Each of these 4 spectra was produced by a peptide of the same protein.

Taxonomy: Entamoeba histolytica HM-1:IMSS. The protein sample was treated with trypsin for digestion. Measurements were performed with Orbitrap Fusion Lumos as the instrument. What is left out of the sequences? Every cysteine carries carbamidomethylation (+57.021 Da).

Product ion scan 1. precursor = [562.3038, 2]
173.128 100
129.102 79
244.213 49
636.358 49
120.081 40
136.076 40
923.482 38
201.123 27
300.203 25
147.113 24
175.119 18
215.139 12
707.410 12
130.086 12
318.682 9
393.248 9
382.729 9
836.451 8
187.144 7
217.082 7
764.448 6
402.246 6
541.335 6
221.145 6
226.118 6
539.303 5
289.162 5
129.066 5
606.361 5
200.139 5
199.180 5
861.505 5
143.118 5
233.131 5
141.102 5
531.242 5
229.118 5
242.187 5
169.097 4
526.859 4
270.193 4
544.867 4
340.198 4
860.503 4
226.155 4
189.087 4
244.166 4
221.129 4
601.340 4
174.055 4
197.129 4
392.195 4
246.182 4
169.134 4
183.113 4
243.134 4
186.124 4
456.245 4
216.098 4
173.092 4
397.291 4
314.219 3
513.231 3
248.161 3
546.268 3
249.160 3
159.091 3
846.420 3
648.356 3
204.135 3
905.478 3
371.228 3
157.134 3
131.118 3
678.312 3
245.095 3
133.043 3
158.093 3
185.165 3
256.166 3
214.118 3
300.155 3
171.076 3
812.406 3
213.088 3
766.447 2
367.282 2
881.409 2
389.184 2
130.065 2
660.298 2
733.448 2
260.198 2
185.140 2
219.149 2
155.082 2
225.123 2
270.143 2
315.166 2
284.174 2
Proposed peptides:
* SLSETNVFVK - high
Ions assigned: 120.081 imm. F, 129.102 y(1)-H2O, 130.086 y(1)-NH3, 147.113 y(1), 173.128 a(2), 183.113 b(2)-H2O, 201.123 b(2), 246.182 y(2), 270.143 b(3)-H2O, 315.166 internal TNV, 393.248 y(3), 606.361 y(5), 707.410 y(6), 836.451 y(7), 905.478 y(8)-H2O, 923.482 y(8)

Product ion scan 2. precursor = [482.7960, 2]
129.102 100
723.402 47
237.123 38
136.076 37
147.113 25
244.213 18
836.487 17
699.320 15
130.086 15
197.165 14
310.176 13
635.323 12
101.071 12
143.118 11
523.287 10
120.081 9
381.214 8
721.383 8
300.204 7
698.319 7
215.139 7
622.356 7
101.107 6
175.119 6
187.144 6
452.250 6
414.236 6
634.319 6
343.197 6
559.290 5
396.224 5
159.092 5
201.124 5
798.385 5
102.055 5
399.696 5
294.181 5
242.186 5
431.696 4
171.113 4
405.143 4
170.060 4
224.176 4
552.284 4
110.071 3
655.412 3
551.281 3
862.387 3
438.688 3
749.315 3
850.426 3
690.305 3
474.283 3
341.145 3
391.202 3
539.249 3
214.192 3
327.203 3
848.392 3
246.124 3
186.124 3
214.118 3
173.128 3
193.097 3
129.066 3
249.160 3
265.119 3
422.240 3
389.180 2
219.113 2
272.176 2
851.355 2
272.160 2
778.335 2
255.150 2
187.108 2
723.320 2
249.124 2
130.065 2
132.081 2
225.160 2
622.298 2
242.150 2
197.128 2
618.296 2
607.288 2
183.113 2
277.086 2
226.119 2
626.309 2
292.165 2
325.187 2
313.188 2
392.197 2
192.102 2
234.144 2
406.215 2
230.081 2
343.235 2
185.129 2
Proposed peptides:
* KITVAAAYK - high
Ions assigned: 101.107 a(1), 129.102 y(1)-H2O, 130.086 y(1)-NH3, 136.076 imm. Y, 147.113 y(1), 214.118 internal AAA, 214.192 a(2), 224.176 b(2)-H2O, 225.160 b(2)-NH3, 242.150 internal VAA, 242.186 b(2), 272.160 internal TVA, 292.165 y(2)-H2O, 310.176 y(2), 313.188 internal VAAA, 343.197 internal TVAA, 343.235 b(3), 381.214 y(3), 452.250 y(4), 474.283 precursor-NH3++, 523.287 y(5), 622.356 y(6), 655.412 b(7), 723.402 y(7), 836.487 y(8)

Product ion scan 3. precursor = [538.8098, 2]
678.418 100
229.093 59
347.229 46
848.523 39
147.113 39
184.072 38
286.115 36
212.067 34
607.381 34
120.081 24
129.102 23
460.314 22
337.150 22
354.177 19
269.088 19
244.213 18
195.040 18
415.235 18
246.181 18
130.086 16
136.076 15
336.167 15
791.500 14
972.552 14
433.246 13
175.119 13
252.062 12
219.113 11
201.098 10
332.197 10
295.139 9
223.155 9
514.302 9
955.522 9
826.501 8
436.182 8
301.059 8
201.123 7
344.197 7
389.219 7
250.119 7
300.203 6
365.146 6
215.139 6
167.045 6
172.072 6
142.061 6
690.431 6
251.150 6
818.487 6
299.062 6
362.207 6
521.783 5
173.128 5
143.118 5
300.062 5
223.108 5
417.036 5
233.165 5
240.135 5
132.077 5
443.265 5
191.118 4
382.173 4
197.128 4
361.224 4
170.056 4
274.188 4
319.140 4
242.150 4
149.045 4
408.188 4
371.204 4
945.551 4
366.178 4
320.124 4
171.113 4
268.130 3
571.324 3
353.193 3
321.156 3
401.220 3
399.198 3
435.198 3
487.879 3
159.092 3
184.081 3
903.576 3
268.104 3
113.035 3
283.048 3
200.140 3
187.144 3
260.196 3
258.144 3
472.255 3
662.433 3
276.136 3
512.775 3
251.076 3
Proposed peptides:
* NNGIAFITVK - high
Ions assigned: 120.081 imm. F, 129.102 y(1)-H2O, 130.086 y(1)-NH3, 143.118 internal GI-CO, 147.113 y(1), 171.113 internal GI, 172.072 internal NG, 173.128 internal TV-CO, 187.144 internal IT-CO, 191.118 internal AF-CO, 197.128 internal IT-H2O, 201.098 a(2), 201.123 internal TV, 212.067 b(2)-NH3, 215.139 internal IT, 219.113 internal AF, 229.093 b(2), 242.150 internal GIA, 246.181 y(2), 268.104 b(3)-H2O, 269.088 b(3)-NH3, 286.115 b(3), 332.197 internal IAF, 344.197 internal FIT-H2O, 347.229 y(3), 362.207 internal FIT, 371.204 a(4), 382.173 b(4)-NH3, 389.219 internal GIAF, 399.198 b(4), 433.246 internal AFIT, 460.314 y(4), 607.381 y(5), 678.418 y(6), 791.500 y(7), 848.523 y(8)

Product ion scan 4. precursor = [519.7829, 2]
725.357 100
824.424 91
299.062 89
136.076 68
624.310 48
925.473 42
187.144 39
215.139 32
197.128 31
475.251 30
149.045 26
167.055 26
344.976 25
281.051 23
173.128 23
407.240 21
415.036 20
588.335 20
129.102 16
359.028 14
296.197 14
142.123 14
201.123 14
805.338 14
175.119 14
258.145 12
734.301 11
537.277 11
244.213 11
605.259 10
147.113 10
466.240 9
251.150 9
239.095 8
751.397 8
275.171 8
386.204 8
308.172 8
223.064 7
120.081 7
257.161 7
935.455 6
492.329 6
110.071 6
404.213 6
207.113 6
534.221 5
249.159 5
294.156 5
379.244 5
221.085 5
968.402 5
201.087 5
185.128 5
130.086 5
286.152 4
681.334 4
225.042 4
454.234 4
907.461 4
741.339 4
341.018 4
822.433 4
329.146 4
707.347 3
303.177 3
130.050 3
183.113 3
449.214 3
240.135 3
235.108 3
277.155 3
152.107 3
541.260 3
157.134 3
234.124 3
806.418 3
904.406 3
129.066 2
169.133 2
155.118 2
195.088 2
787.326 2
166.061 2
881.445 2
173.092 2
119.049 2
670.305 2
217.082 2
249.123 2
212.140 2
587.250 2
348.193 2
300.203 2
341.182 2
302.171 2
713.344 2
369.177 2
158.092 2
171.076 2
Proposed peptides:
* ITVTSAYQR - high
Ions assigned: 136.076 imm. Y, 158.092 y(1)-NH3, 173.128 internal TV-CO, 175.119 y(1), 183.113 internal TV-H2O, 187.144 a(2), 197.128 b(2)-H2O, 201.123 internal TV, 207.113 internal AY-CO, 215.139 b(2), 235.108 internal AY, 286.152 y(2)-NH3, 296.197 b(3)-H2O, 302.171 internal TVT, 303.177 y(2), 449.214 y(3)-NH3, 454.234 y(8)-H2O++, 466.240 y(3), 537.277 y(4), 624.310 y(5), 707.347 y(6)-H2O, 725.357 y(6), 806.418 y(7)-H2O, 824.424 y(7), 907.461 y(8)-H2O, 925.473 y(8)
Likely interfering peptide: KM[Oxidation]EEAEAYLAEQK, charge 3, m/z 519.25; its peaks: 147.113 y(1), 275.171 y(2), 404.213 y(3), 475.251 y(4), 534.221 b(4), 588.335 y(5), 605.259 b(5), 734.301 b(6), 751.397 y(6), 805.338 b(7), 822.433 y(7), 968.402 b(8)

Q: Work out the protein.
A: Enhancer binding protein-1 (EHI_121780, C4M5C4).

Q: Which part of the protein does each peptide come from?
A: NNGIAFITVK (156-165), KITVAAAYK (186-194), SLSETNVFVK (210-219), ITVTSAYQR (288-296).

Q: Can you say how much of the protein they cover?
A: That is 38 of 306 residues, so 12%.